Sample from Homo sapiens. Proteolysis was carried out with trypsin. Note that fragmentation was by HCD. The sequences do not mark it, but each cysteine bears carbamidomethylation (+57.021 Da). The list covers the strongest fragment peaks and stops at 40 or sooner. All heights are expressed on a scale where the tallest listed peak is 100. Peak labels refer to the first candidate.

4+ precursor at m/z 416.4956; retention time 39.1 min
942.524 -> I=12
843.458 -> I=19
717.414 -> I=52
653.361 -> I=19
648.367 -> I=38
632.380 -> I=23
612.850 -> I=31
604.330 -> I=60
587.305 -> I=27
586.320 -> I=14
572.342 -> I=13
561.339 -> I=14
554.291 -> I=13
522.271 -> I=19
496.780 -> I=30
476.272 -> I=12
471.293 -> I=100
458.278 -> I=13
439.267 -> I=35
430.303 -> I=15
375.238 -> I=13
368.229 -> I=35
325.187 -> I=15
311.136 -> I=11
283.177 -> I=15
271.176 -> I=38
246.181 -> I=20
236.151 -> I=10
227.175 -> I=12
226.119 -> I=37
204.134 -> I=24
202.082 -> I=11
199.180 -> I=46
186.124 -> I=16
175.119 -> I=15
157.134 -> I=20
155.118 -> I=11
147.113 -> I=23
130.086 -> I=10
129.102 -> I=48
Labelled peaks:
y1-H2O 129.10
y1-NH3 130.09
y1 147.11
GK internal 186.12
PQ internal 226.12
y4^2 236.15
y2 246.18
b3 271.18
PGK internal 283.18
PQV internal 325.19
b4 368.23
b5 439.27
y4 471.29
b11^2 496.78
PGKVGD internal 554.29
y5 572.34
y12^2 612.85
y13^2 648.37
y8 843.46
y9 942.52
Call: KAAPAPGKVGDVTPQVK
Assignment confidence: 99%
Formula: C74H127N21O22
Protein's organism: Homo sapiens
Measured neutral mass: 1661.953 Da